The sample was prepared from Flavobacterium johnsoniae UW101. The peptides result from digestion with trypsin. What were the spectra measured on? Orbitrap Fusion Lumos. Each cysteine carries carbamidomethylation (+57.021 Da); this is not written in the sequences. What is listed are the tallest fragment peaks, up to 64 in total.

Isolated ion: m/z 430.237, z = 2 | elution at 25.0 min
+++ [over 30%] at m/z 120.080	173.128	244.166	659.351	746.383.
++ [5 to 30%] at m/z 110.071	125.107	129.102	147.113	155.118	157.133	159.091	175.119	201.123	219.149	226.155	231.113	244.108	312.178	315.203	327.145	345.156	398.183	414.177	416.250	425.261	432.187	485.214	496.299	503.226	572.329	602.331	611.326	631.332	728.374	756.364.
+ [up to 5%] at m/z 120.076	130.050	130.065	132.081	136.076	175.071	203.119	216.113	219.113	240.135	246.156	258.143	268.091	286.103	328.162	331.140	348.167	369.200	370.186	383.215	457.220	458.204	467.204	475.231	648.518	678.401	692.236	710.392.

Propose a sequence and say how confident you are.
LSGWTAPK
Confidence: secure, 99%

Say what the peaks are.
- y1-H2O, 129.102
- y1, 147.113
- imm W, 159.091
- a2, 173.128
- b2, 201.123
- int GW-CO, 216.113
- y2-H2O, 226.155
- b3-H2O, 240.135
- int GW, 244.108
- y2, 244.166
- b3, 258.143
- y3, 315.203
- int GWT-H2O, 327.145
- int SGW, 331.140
- int GWT, 345.156
- y4, 416.250
- int SGWT, 432.187
- y5, 602.331
- y6, 659.351
- y7-H2O, 728.374
- y7, 746.383
Likely also present: FVDLHAR, 2+, precursor 429.23. Ions: y1 175.119, y2 246.156, y3 383.215, y4 496.299, y5 611.326, y6 710.392